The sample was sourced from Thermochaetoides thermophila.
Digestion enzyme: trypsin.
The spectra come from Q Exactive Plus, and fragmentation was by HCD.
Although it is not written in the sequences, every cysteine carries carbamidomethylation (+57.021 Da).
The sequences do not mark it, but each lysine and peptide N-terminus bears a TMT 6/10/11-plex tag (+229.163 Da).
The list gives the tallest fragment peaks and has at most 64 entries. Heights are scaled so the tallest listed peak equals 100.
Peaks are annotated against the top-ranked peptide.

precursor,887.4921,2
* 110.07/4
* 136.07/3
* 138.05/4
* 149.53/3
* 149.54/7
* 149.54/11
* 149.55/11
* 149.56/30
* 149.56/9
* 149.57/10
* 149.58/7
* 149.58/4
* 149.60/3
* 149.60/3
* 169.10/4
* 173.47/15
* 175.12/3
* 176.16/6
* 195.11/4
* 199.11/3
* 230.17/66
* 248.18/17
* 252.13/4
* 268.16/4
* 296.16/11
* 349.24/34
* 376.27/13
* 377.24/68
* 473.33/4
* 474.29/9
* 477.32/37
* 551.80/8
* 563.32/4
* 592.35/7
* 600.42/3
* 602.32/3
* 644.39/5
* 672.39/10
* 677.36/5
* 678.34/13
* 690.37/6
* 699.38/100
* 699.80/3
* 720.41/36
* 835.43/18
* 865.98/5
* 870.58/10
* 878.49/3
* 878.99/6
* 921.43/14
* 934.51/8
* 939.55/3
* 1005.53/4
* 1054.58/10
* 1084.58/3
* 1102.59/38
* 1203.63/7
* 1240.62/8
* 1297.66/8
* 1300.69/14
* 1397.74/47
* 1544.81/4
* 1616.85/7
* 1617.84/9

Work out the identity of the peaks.
376.27 y1 | 477.32 y2 | 592.35 y3 | 720.41 y5 | 835.43 y6 | 934.51 y7 | 1005.53 y8 | 1102.59 y9 | 551.80 y9++ | 1203.63 y10 | 602.32 y10++ | 1300.69 y11 | 1397.74 y12 | 699.38 y12++ | 377.24 b1 | 474.29 b2 | 672.39 b4 | 939.55 b7 | 1054.58 b8 | 1297.66 b11 | 1084.58 y9-H2O | 690.37 y12-H2O++ | 349.24 a1 | 644.39 a4 | 878.49 precursor-H2O++ | 169.10 internal PA | 195.11 internal PP | 199.11 internal PT | 268.16 internal PAV | 296.16 internal PPT | 563.32 internal PPTPAV | 230.17 whole tag

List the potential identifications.
1. FPPTPAVDGADTK | very high

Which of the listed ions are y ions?
y1, y2, y3, y5, y6, y7, y8, y9, y10, y11 and y12.

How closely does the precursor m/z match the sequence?
The theoretical value, m/z 887.4930, yields a relative error of -1.0 ppm.